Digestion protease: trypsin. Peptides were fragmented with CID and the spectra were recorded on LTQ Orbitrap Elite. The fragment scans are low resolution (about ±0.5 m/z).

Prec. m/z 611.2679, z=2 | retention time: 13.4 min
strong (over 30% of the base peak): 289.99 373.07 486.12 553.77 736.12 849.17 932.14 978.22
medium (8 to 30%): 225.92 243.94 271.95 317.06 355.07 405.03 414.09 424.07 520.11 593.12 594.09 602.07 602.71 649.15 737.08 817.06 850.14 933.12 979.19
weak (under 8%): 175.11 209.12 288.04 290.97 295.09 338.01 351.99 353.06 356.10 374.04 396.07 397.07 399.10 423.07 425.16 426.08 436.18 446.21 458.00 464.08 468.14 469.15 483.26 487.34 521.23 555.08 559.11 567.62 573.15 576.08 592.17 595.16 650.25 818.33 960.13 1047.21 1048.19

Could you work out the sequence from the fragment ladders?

The neutral mass is 1220.521 Da for the 2+ precursor at m/z 611.2679.

For the y series, read from the C-terminus and start from water plus a proton (19.018):
y1 175.11: +156.09 = R
y2 289.99: +114.88 = D
y3 405.03: +115.04 = D
y4 520.11: +115.08 = D
y5 649.15: +129.04 = E
y6 736.12: +86.97 = S
y7 849.17: +113.05 = L/I
y8 978.22: +129.05 = E
MH+ - last y ion: 243.31 = possibly D + K/Q, or E + N, or G + W, or R + S (order not shown)

b-ion ladder, read starting at the N-terminus, from a single proton (1.007):
b2 243.94: +242.93 = possibly D + K/Q, or E + N, or G + W, or R + S (order not shown)
b3 373.07: +129.13 = E
b4 486.12: +113.05 = L/I
b5 573.15: +87.03 = S
b? 932.14: +358.99 = a gap that this step does not resolve
b? 1047.21: +115.07 = D
(MH+ - H2O) less the final b ion: 156.31 = R

These steps get as far as <242.93>ELSEDDDR, leaving the gaps open. Each L may be isoleucine.

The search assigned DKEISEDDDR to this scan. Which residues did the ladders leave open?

242.93 = DK (calculated 243.122)
The peptide's calculated mass is 1220.516 Da.

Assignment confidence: firm
Fragment assignments: 175.11 [y1], 289.99 [y2], 405.03 [y3], 520.11 [y4], 649.15 [y5], 736.12 [y6], 849.17 [y7], 978.22 [y8], 553.77 [y9^2], 243.94 [b2], 373.07 [b3], 486.12 [b4], 573.15 [b5], 932.14 [b8], 1047.21 [b9], 271.95 [y2-H2O], 225.92 [b2-H2O], 355.07 [b3-H2O], 468.14 [b4-H2O], 555.08 [b5-H2O], 602.07 [parent-H2O^2], 374.04 [b3+i], 521.23 [y4+i], 650.25 [y5+i], 737.08 [y6+i], 850.14 [y7+i], 933.12 [b8+i], 979.19 [y8+i]